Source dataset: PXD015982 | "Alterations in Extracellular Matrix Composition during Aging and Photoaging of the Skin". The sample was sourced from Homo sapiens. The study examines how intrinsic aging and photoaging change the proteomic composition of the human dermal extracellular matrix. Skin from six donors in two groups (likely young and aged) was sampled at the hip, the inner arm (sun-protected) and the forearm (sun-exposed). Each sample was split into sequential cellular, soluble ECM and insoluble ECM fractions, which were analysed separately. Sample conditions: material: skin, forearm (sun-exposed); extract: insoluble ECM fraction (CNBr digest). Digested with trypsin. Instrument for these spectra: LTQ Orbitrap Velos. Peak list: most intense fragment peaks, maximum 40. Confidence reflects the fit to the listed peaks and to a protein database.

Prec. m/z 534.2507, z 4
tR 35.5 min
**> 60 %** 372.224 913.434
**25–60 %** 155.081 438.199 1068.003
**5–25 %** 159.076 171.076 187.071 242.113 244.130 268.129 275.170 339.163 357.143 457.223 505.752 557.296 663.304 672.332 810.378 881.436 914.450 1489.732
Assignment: GEP[Oxidation]GPP[Oxidation]GPAGFAGPP[Oxidation]GADGQPGAK
Est. probability: 0.35
Neutral mass: 2132.974 Da
Assigned peaks: 372.22 y4, 913.43 y10, 438.20 int. P[Oxidation]GPP[Oxidation]G, 155.08 int. GP, 268.13 int. P[Oxidation]GP, 663.30 y15-NH3^2, 159.08 a2, 357.14 b4, 672.33 y7, 457.22 y10^2, 171.08 int. P[Oxidation]G, 505.75 y11^2, 187.07 b2, 275.17 y3, 557.30 y6, 242.11 int. P[Oxidation]GA